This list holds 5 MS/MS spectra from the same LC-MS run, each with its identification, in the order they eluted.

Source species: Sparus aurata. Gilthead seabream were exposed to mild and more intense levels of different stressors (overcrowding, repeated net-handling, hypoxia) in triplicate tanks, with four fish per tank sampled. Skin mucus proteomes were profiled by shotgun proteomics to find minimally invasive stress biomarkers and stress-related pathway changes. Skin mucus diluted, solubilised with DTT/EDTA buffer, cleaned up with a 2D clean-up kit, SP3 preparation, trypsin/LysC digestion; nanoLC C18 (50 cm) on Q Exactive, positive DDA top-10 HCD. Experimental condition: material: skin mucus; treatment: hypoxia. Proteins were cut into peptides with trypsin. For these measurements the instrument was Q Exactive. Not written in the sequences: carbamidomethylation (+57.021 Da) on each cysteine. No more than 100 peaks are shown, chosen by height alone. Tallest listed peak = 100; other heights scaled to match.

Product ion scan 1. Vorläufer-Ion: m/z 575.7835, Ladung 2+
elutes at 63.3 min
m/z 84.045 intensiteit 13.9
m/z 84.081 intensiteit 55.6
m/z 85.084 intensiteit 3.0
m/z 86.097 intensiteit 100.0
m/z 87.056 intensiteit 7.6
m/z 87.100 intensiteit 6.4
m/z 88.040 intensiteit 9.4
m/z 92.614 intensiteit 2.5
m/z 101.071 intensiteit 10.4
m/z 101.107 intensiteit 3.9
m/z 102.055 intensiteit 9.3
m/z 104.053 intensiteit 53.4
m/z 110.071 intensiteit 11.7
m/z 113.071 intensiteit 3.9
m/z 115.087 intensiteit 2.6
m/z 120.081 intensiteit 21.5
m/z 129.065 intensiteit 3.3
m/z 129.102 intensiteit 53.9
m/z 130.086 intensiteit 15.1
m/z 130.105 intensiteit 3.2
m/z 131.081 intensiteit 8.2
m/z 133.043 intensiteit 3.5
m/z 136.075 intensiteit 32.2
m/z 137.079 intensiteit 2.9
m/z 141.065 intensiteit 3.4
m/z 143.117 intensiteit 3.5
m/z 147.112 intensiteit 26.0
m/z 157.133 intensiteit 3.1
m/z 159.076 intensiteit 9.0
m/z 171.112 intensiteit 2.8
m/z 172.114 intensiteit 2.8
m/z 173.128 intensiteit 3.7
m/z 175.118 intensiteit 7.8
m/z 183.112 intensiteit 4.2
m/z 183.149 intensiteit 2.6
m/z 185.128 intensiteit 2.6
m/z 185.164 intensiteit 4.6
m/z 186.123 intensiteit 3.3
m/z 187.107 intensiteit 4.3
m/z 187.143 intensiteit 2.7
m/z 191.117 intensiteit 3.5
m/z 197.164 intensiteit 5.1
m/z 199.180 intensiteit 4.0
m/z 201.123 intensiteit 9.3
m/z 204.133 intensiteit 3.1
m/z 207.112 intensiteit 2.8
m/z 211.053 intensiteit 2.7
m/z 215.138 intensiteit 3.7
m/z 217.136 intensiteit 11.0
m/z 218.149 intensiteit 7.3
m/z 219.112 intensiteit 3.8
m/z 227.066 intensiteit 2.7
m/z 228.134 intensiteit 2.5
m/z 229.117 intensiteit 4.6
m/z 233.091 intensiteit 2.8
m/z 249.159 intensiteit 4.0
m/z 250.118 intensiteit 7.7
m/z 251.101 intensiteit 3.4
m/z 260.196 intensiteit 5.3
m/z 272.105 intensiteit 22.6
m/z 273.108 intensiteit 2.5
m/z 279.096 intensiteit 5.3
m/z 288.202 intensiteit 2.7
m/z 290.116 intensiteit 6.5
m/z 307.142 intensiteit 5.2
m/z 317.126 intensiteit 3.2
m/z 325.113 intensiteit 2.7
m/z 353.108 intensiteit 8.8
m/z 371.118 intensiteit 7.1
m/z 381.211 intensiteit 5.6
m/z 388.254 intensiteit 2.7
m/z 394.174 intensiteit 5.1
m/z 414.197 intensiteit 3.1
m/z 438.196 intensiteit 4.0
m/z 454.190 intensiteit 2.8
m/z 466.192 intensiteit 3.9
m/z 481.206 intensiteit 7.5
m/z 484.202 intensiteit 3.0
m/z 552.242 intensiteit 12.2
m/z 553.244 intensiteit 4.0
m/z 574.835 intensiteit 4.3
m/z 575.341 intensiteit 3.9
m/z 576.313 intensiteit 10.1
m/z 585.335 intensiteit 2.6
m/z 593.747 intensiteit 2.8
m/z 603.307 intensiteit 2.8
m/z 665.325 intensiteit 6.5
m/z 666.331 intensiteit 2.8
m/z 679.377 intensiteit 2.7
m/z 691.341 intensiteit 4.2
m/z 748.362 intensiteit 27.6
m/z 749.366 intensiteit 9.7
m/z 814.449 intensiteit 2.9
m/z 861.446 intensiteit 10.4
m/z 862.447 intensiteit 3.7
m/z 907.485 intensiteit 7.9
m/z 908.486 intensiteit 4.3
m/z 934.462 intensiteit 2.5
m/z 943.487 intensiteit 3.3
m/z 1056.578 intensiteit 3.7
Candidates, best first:
1. GTMIGDGMQIK (prob. 99%)
Modifications: none | Chemical formula: C47H83N13O16S2 | Calculated monoisotopic mass: 1149.5522 Da | Precursor error: +0.2 ppm | Intensity explained: 56%
Interpreted peaks:
Q-17 immonium	84.05
K-17 immonium	84.08
K-17 immonium 13C	85.08
L/I immonium	86.10
L/I immonium 13C	87.10
D immonium	88.04
Q immonium	101.07
K immonium	101.11
M immonium	104.05
y1-18	129.10
y1-17	130.09
y1-18 13C	130.11
a2	131.08
b2-18	141.07
y1	147.11
b2	159.08
y2	260.20
b3-18	272.11
b3-18 13C	273.11
b3	290.12
int. GMQ	317.13
y3	388.25
y6	691.34
y7	748.36
y7 13C	749.37
y8	861.45
y8 13C	862.45

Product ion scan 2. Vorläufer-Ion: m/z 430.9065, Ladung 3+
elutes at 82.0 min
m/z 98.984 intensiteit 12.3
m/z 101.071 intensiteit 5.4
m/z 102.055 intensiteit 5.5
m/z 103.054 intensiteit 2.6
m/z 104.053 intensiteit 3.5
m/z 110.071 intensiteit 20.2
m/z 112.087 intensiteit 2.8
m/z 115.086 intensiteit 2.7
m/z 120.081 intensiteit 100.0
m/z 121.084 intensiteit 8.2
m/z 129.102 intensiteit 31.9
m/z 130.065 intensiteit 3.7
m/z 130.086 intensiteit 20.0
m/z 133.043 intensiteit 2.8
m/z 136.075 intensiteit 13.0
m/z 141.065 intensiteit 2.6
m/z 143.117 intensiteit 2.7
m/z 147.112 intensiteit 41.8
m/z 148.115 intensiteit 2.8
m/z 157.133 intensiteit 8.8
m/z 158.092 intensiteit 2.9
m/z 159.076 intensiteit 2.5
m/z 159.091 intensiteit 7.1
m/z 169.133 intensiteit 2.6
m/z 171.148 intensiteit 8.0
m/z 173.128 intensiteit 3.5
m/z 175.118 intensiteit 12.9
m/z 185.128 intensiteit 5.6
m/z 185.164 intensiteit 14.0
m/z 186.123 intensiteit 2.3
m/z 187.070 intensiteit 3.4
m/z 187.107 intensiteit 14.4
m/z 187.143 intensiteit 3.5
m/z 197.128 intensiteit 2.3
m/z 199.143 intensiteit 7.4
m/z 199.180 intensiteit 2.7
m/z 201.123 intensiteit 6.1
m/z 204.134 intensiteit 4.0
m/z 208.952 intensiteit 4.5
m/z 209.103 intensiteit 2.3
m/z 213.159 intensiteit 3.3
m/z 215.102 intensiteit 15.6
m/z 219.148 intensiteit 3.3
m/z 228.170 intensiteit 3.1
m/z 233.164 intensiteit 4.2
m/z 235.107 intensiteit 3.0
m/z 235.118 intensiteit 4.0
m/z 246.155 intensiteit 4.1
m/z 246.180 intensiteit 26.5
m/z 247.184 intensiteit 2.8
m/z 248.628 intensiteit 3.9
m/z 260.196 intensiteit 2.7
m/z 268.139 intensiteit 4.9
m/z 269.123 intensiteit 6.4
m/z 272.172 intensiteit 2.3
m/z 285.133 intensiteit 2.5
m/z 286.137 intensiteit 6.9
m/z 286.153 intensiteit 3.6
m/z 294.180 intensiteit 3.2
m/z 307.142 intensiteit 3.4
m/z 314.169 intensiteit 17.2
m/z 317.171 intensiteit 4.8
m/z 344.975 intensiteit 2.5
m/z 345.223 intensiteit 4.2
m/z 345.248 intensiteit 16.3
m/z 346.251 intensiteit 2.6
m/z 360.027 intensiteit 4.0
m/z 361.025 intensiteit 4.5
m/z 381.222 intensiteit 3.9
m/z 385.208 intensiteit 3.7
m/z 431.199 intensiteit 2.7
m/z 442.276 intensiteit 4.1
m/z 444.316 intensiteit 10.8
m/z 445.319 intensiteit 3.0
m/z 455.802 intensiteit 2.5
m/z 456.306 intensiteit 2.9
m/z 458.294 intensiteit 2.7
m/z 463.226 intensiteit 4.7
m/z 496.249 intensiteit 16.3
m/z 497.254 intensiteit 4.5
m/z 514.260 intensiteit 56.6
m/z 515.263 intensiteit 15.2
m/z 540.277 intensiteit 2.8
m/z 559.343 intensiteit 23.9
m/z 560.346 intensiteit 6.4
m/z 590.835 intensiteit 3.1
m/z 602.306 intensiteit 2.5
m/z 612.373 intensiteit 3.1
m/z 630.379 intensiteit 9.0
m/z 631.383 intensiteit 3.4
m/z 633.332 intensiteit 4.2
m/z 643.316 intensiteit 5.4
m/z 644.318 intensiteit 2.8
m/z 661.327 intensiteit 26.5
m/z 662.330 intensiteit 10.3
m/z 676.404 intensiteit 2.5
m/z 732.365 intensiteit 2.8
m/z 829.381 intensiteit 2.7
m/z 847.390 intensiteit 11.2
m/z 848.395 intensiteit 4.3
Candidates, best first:
1. ERIDFADVVVK (prob. 99%)
Modifications: none | Chemical formula: C58H95N15O18 | Calculated monoisotopic mass: 1289.6980 Da | Precursor error: -0.2 ppm | Intensity explained: 71%
Interpreted peaks:
a1	102.06
R-17 immonium	112.09
F immonium	120.08
F immonium 13C	121.08
y1-18	129.10
y1-17	130.09
y1	147.11
y1 13C	148.12
int. AD-28	159.08
int. VV-28	171.15
y3(2+)	173.13
int. AD	187.07
int. DV-28	187.11
int. VV	199.14
int. DV	215.10
y2-18	228.17
y2	246.18
y2 13C	247.18
b4-18(2+)	248.63
b2-18	268.14
b2-17	269.12
int. ADV	286.14
b2	286.15
int. DVV	314.17
y3	345.25
y3 13C	346.25
b3-18	381.22
int. ADVV	385.21
y4	444.32
y4 13C	445.32
b4-18	496.25
b4-18 13C	497.25
b4	514.26
b4 13C	515.26
y5	559.34
y5 13C	560.35
y6-18	612.37
y6	630.38
y6 13C	631.38
a5	633.33
b5-18	643.32
b5-18 13C	644.32
b5	661.33
b5 13C	662.33
b6	732.37
b7-18	829.38
b7	847.39
b7 13C	848.40

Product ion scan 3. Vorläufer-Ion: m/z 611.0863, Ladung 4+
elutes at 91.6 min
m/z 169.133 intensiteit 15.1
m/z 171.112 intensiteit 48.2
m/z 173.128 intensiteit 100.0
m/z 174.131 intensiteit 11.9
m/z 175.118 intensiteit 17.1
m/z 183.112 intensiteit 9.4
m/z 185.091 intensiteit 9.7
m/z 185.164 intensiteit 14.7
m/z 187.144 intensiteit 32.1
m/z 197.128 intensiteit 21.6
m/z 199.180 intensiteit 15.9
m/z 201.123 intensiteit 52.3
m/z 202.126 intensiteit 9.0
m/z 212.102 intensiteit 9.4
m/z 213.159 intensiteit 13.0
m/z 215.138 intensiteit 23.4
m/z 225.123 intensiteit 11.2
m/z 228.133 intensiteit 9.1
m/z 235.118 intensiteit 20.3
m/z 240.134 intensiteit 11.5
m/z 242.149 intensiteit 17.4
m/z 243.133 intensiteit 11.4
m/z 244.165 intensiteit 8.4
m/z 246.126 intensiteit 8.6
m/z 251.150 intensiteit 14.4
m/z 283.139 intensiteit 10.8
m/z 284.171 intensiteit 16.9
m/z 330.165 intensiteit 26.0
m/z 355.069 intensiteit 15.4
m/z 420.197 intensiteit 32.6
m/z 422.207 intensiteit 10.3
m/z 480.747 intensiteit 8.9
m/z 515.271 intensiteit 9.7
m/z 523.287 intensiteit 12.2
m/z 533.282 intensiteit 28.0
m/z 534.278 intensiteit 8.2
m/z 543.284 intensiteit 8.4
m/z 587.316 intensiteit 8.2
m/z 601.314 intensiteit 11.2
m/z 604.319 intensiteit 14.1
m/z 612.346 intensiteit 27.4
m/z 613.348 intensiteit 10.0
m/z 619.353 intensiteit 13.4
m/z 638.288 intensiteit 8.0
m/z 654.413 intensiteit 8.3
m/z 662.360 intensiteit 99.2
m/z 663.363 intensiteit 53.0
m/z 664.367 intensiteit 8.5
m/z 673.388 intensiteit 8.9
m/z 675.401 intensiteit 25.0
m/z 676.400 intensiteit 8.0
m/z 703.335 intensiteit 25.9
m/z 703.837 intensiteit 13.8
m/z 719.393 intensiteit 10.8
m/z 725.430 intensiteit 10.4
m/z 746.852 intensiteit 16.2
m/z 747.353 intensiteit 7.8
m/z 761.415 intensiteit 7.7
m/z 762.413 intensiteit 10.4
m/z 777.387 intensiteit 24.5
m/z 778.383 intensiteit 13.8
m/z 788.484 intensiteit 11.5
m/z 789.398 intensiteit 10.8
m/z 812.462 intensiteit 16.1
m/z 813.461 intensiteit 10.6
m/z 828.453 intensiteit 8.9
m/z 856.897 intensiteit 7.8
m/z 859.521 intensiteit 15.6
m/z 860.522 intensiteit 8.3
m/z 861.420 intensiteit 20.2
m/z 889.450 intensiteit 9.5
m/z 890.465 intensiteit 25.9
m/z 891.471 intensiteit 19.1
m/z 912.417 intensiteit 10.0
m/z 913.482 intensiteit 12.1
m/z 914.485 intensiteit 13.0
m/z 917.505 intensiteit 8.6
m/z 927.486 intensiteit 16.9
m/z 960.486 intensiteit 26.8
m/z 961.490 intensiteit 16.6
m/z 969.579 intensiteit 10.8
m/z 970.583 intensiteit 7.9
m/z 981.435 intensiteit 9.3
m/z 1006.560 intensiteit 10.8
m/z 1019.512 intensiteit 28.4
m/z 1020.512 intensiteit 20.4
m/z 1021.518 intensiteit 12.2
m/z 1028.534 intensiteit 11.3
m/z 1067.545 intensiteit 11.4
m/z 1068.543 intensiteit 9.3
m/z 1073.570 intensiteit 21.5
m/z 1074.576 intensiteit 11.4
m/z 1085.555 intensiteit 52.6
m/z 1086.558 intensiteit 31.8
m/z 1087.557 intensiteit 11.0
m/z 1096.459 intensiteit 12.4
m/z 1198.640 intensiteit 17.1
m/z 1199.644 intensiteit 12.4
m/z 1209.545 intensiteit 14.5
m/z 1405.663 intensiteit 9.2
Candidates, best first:
1. GLATQHPPTQVLIGTDSITNLHK (prob. 99%)
Modifications: none | Chemical formula: C107H177N31O34 | Calculated monoisotopic mass: 2440.3074 Da | Precursor error: +3.5 ppm | Intensity explained: 19%
Interpreted peaks:
b2	171.11
b3	242.15
y2	284.17
y10-18(2+)	534.28
y10(2+)	543.28
y6	725.43
y14-17(2+)	761.42
y7	812.46
y7 13C	813.46
y17(2+)	917.51
y8	927.49
y9	1028.53
y10-18	1067.55
y10-18 13C	1068.54
y10	1085.56
y10 13C	1086.56
y10 13C2	1087.56
y11	1198.64
y11 13C	1199.64
Probable second peptide in the scan: SLELDPNLYR, 2+, precursor 610.32. Ions: y1 175.12, b2 201.12, b3 330.17, y5 662.36, y6 777.39, y7 890.47, y8 1019.51

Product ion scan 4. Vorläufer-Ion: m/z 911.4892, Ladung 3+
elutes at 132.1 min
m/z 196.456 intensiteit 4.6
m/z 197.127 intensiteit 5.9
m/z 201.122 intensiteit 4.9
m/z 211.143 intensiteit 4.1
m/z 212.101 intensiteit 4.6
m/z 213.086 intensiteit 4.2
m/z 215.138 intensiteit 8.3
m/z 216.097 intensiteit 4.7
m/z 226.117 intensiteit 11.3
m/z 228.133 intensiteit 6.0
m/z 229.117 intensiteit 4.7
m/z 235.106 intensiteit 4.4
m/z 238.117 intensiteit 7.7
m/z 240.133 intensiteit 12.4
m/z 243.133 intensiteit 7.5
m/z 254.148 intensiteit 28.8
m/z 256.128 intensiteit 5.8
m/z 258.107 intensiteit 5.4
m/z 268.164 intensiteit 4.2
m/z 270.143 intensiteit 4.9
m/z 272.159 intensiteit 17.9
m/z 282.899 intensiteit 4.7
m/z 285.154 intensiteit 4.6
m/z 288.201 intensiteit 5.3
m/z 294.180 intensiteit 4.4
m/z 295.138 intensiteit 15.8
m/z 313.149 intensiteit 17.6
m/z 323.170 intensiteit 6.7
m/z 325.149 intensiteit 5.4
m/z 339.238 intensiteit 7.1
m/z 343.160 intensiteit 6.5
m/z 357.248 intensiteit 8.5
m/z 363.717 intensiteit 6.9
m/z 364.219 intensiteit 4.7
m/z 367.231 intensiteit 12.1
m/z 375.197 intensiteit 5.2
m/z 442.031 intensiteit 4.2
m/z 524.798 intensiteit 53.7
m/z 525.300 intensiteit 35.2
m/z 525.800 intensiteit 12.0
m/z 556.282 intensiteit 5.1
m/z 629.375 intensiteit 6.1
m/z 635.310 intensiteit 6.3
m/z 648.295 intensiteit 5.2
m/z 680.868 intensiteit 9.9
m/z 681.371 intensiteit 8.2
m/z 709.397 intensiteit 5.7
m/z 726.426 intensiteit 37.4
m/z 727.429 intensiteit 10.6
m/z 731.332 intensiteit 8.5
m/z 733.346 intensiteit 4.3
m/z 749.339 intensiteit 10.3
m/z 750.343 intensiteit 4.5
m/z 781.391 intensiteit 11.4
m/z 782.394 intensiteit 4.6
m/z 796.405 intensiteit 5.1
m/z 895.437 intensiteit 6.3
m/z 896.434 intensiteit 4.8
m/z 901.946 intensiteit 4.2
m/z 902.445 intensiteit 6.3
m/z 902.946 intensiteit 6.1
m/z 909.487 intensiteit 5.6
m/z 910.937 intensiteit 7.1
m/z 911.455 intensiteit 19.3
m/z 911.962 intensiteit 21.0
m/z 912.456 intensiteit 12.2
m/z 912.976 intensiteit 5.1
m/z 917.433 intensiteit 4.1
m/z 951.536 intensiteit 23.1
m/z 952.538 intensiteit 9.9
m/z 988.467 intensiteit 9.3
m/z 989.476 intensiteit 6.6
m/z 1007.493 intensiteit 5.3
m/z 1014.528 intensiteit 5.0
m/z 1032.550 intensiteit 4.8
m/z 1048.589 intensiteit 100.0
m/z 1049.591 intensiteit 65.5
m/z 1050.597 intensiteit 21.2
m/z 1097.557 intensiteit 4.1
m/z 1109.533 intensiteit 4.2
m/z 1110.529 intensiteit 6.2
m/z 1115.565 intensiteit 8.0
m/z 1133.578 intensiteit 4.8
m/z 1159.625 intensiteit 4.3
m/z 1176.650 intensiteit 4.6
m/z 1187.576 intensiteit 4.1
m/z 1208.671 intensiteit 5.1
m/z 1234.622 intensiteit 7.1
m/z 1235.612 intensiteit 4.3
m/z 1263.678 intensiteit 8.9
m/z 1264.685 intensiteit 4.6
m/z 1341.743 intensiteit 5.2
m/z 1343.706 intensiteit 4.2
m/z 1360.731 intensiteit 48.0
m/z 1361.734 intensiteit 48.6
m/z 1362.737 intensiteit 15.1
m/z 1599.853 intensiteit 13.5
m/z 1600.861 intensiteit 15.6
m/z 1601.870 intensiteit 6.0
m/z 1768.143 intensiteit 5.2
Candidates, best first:
1. VATIPSASSAFTPAAPSQPPQPPFPLR (prob. 99%)
Modifications: none | Chemical formula: C126H194N32O36 | Calculated monoisotopic mass: 2731.4334 Da | Precursor error: +4.5 ppm | Intensity explained: 70%
Interpreted peaks:
int. TI-18	197.13
int. IP	211.14
int. TI	215.14
int. SQ	216.10
int. QP	226.12
int. PSA-18	238.12
int. PAA	240.13
b3-18	254.15
int. PSA	256.13
int. TPA	270.14
b3	272.16
y2	288.20
int. PSQ-18	295.14
int. PSQ	313.15
int. QPP	323.17
int. PSAS	343.16
y6(2+)	363.72
y6(2+) 13C	364.22
b4-18	367.23
y9(2+)	524.80
y9(2+) 13C	525.30
y9(2+) 13C2	525.80
y5	629.38
int. PSQPPQ	635.31
y12(2+)	680.87
y12(2+) 13C	681.37
y6	726.43
y6 13C	727.43
y8	951.54
y8 13C	952.54
b11-18	1014.53
y9	1048.59
y9 13C	1049.59
y9 13C2	1050.60
b12-18	1115.57
b12	1133.58
y10-17	1159.63
y10	1176.65
y11	1263.68
y11 13C	1264.69
y12-17	1343.71
y12	1360.73
y12 13C	1361.73
y12 13C2	1362.74
y15	1599.85
y15 13C	1600.86
y15 13C2	1601.87

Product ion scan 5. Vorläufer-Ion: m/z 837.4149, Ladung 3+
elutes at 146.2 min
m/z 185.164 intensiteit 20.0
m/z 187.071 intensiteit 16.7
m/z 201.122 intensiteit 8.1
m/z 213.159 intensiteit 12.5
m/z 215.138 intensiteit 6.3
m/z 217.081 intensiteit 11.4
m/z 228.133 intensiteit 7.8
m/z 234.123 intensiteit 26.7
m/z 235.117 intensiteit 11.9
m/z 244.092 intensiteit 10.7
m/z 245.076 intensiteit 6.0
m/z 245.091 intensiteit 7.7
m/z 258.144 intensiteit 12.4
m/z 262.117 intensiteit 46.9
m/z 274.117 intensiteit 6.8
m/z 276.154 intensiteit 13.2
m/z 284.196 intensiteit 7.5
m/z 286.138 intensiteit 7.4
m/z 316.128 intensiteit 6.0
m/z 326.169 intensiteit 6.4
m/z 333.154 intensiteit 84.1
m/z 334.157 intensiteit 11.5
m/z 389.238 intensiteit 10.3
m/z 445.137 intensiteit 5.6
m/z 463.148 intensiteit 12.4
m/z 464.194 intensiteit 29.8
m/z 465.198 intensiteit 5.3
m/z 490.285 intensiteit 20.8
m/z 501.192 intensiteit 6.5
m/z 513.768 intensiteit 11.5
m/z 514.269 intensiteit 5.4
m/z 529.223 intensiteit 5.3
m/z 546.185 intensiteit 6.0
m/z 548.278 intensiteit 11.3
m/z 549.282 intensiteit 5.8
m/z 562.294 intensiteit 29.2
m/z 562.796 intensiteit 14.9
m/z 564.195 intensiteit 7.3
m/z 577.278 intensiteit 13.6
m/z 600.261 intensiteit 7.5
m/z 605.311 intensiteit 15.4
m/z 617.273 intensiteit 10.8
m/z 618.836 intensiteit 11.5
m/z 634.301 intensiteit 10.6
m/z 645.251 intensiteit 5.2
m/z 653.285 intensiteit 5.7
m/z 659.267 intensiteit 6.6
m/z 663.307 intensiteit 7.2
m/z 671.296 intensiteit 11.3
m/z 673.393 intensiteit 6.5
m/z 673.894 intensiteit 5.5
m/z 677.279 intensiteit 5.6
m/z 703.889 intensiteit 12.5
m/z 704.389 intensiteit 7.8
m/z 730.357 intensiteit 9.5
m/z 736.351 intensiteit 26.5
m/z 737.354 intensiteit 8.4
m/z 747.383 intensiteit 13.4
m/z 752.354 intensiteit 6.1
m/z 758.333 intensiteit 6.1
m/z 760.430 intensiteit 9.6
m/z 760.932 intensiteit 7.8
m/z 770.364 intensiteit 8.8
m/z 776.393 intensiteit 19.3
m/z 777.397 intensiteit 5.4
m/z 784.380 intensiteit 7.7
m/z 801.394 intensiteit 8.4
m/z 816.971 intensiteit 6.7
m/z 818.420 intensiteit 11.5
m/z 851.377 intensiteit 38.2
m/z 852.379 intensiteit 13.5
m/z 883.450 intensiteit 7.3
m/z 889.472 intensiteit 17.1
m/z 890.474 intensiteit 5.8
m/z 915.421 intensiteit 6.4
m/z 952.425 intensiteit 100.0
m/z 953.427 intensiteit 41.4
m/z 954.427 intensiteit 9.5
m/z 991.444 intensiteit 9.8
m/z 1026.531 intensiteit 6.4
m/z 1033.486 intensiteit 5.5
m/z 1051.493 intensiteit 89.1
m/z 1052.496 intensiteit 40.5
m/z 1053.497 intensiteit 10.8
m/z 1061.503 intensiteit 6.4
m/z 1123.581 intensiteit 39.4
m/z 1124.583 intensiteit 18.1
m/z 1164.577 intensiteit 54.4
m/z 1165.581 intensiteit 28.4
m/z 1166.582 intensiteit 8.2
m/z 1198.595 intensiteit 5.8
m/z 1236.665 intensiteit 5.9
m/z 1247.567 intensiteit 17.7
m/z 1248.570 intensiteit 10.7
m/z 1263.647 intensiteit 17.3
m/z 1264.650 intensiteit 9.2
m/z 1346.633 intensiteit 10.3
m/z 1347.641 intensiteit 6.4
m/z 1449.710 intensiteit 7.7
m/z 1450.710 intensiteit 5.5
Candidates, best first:
1. NFAMIGLAGGEGEVIVTDMDTIEK (prob. 90%)
Modifications: none | Chemical formula: C108H176N26O38S2 | Calculated monoisotopic mass: 2509.2080 Da | Precursor error: +5.9 ppm | Intensity explained: 71%
Interpreted peaks:
int. VI-28	185.16
int. GE	187.07
int. VT	201.12
int. VI	213.16
int. TI	215.14
int. TD	217.08
a2	234.12
int. GGE	244.09
b2-17	245.09
y2-18	258.14
b2	262.12
y2	276.15
int. IGL	284.20
int. GEV	286.14
b3-17	316.13
b3	333.15
b3 13C	334.16
y3	389.24
int. TDMD	463.15
b4	464.19
b4 13C	465.20
y4	490.29
a5	549.28
b5	577.28
y5	605.31
b6-17	617.27
b6	634.30
b7-17	730.36
y6	736.35
y6 13C	737.35
b7	747.38
b8-17	801.39
b8	818.42
y7	851.38
y7 13C	852.38
y8	952.43
y8 13C	953.43
y8 13C2	954.43
y9-18	1033.49
y9	1051.49
y9 13C	1052.50
y9 13C2	1053.50
b11	1061.50
y10	1164.58
y10 13C	1165.58
y10 13C2	1166.58
y23(2+)	1198.60
b13	1247.57
b13 13C	1248.57
y11	1263.65
y11 13C	1264.65
b14	1346.63
b14 13C	1347.64
y13	1449.71
y13 13C	1450.71